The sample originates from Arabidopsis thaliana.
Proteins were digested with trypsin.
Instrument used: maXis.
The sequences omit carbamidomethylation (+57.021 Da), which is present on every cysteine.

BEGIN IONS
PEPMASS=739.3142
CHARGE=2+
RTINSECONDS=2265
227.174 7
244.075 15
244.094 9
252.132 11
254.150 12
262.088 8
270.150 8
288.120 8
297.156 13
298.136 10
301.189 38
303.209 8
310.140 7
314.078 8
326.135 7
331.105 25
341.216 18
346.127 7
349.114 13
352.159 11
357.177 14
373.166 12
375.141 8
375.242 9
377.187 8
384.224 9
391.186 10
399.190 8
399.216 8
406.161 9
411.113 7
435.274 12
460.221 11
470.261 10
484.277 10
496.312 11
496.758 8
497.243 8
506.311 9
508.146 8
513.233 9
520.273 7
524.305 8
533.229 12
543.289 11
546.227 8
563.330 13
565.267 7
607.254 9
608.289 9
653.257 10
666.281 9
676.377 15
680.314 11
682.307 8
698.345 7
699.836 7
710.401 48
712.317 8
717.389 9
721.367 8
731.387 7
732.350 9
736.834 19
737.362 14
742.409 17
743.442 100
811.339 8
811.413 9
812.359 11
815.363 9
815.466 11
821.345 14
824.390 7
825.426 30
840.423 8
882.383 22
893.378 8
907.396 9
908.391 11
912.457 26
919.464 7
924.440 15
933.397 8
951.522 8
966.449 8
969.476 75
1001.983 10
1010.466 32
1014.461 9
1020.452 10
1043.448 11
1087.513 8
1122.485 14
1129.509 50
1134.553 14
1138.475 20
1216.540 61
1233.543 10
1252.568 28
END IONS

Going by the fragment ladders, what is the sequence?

The uncharged mass of the precursor at m/z 739.3142 (2+) is 1476.614 Da.

Stepping through the y ions from the C-terminus, beginning from water plus a proton (19.018):
y ion 435.274: +416.256 = a gap that this step does not resolve
y ion 506.311: +71.037 = A
y ion 563.330: +57.019 = G
y ion 710.401: +147.071 = F
y ion 825.426: +115.025 = D
y ion 912.457: +87.031 = S
y ion 969.476: +57.019 = G
y ion 1129.509: +160.033 = C(+57.02)
y ion 1216.540: +87.031 = S
End of the y ladder to MH+: 261.08 = a gap consistent with C(+57.02) + T, or M(+15.99) + N

b ladder, starting at 1.007 for a proton, read from the N-terminus:
b2 262.088: +261.081 = a gap consistent with C(+57.02) + T, or M(+15.99) + N
b3 349.114: +87.026 = S

Combined: [261.081 Da]SCGSDFGA[416.256 Da]. These steps give only the mass of each gap.

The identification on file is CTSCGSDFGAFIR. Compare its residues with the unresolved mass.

261.081: C[Carbamidomethyl]T, 261.078 by calculation
416.256: FIR, 416.254 by calculation
Total: 1476.613 Da calculated, 1476.614 Da from the precursor.

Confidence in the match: almost certain
Marked peaks: y3 435.274, y4 506.311, y5 563.330, y6 710.401, y7 825.426, y8 912.457, y9 969.476, y10 1129.509, y10^2 565.267, y11 1216.540, b2 262.088, b3 349.114, b2-H2O 244.075, b3-H2O 331.105